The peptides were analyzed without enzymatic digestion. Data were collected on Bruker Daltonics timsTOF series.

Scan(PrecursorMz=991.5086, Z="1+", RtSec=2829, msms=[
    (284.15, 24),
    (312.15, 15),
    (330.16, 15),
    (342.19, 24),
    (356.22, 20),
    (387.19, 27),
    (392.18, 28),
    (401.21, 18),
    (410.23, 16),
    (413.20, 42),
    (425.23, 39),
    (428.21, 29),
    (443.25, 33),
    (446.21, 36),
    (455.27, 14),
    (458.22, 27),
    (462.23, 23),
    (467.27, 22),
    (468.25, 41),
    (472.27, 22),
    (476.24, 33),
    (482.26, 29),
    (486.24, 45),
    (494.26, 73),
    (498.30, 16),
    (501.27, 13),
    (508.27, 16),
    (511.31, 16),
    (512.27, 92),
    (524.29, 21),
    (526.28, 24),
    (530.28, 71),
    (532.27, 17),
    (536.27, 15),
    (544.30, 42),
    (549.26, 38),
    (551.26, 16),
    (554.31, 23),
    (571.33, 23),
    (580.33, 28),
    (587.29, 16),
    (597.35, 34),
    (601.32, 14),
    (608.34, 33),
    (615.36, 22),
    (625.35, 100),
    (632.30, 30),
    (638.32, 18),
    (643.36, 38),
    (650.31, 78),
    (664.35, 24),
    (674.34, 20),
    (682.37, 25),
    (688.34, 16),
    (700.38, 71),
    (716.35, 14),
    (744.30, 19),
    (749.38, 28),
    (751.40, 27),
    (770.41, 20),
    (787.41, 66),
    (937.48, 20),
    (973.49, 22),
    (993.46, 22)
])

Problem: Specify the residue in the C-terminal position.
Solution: Tryptophan (W)

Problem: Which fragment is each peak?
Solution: 462.23 = y4, 549.26 = y5 +S, 650.31 = y6 +T, 749.38 = y7 +V, 443.25 = b4, 530.28 = b5 +S, 643.36 = b6 +L, 700.38 = b7 +G, 787.41 = b8 +S, 632.30 = y6-H2O, 425.23 = b4-H2O, 512.27 = b5-H2O, 625.35 = b6-H2O, 682.37 = b7-H2O, 615.36 = a6, 973.49 = prec-H2O

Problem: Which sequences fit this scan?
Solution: ELVTSLGSW
How sure: 0.99

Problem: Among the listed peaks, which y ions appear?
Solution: y4, y5, y6 and y7.